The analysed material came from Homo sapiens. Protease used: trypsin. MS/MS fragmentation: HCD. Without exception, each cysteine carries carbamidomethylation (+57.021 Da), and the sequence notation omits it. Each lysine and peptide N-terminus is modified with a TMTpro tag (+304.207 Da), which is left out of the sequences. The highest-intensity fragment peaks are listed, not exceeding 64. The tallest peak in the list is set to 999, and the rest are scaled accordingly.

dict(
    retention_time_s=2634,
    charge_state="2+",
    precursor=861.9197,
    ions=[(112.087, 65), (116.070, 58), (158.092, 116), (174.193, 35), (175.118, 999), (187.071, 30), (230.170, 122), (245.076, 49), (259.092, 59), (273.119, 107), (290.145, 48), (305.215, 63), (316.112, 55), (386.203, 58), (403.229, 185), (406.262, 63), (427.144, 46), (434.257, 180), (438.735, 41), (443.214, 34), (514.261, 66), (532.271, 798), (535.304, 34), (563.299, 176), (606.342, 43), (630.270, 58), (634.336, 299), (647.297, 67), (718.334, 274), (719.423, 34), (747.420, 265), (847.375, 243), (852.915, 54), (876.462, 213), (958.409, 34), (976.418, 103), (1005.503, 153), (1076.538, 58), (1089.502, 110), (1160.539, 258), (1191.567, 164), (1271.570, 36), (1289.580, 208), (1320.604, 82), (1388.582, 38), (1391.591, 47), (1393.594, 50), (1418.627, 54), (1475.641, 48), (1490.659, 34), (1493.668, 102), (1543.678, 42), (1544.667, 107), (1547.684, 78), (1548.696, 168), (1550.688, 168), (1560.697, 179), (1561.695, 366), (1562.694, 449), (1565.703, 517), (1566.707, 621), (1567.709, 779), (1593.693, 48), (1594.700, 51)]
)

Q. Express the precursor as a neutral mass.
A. 1721.825 Da, obtained as 2 × (m/z − 1.00728).

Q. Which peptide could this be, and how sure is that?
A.
1. EEALEEADELDR (high)

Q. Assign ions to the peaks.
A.
  112.087 immonium R-NH3
  158.092 y1-NH3+
  175.118 y1+
  187.071 internal-AD
  245.076 internal-DE
  259.092 internal-EE
  273.119 y2-NH3+
  290.145 y2+
  305.215 intact tag
  316.112 internal-EAD
  386.203 y3-NH3+
  403.229 y3+
  406.262 a1+
  434.257 b1+
  443.214 internal-EALE
  514.261 y4-H2O+
  532.271 y4+
  535.304 a2+
  563.299 b2+
  606.342 a3+
  630.270 y5-NH3+
  634.336 b3+
  647.297 y5+
  718.334 y6+
  719.423 a4+
  747.420 b4+
  847.375 y7+
  852.915 p-H2O++
  876.462 b5+
  958.409 y8-H2O+
  976.418 y8+
  1005.503 b6+
  1076.538 b7+
  1089.502 y9+
  1160.539 y10+
  1191.567 b8+
  1271.570 y11-H2O+
  1289.580 y11+
  1320.604 b9+

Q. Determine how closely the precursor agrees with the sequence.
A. By calculation the m/z is 861.9213, which means an error of -1.8 ppm.